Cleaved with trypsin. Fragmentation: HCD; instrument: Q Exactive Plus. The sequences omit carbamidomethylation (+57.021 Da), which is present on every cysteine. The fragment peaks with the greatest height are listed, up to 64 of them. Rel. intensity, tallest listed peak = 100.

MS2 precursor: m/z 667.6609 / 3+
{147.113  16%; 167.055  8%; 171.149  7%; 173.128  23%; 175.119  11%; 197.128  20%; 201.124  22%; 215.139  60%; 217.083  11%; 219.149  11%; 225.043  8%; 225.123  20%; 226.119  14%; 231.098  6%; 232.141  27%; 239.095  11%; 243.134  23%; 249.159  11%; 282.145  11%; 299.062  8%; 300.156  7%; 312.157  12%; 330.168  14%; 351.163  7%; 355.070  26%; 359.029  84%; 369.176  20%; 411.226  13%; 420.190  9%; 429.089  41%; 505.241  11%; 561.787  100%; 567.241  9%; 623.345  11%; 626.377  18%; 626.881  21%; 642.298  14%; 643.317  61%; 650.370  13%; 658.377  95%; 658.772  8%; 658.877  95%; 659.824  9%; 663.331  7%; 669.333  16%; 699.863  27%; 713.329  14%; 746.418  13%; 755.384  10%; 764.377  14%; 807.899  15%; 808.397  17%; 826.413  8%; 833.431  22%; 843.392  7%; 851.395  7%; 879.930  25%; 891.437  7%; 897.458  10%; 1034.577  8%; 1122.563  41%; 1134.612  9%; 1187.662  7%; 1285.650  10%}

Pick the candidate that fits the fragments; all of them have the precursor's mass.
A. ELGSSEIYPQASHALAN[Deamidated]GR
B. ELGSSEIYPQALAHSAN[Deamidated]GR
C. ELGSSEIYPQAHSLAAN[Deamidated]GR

B, ELGSSEIYPQALAHSAN[Deamidated]GR.

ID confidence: good, 95%
Annotation:
- y11++, 561.787
- y12++, 643.317
- a2, 215.139
- y11, 1122.563
- y2, 232.141
- y13++, 699.863
- y17++, 879.930
- b2, 243.134
- b4-H2O, 369.176
- b2-H2O, 225.123
- y8-H2O, 808.397
- y15++, 807.899
- PQ internal, 226.119
- y6, 642.298
- y14++, 764.377
- y7, 713.329
- SEI internal, 330.168
- SEI-H2O internal, 312.157
- y1, 175.119
- y5, 505.241
- SE internal, 217.083
- b3-H2O, 282.145
- y9, 897.458
- y12, 1285.650
- y14-H2O++, 755.384
- y8, 826.413
- b3, 300.156